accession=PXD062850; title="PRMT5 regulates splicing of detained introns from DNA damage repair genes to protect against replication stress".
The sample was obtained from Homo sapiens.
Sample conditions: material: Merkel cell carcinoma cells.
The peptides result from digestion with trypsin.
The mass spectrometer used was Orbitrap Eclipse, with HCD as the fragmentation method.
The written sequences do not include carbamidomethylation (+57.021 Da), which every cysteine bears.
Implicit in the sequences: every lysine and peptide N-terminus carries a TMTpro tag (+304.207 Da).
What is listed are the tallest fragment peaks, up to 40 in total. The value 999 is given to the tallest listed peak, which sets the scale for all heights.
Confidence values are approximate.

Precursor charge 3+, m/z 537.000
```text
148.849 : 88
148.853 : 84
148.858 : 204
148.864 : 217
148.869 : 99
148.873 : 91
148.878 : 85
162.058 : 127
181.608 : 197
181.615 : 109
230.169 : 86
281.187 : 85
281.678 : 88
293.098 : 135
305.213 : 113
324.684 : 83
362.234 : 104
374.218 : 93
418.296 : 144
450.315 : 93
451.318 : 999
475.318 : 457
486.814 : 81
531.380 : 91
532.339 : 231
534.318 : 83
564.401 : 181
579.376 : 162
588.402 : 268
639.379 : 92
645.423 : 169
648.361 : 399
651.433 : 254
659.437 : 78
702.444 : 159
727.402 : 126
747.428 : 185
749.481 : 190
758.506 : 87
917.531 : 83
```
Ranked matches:
#1 TQNVLGLQK [near certain]
Formula: C59[13C]14H127N15[15N]4O20
Explained intensity: 34%
Bond coverage: 7 of 8
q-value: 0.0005
Organism: Homo sapiens
Assignments: 451.32 [y1] | 648.36 [b3] | 749.48 [y4] | 747.43 [b4] | 579.38 [y2] | 305.21 [intact tag] | 281.68 [y2-NH3++] | 534.32 [b2] | 917.53 [b6]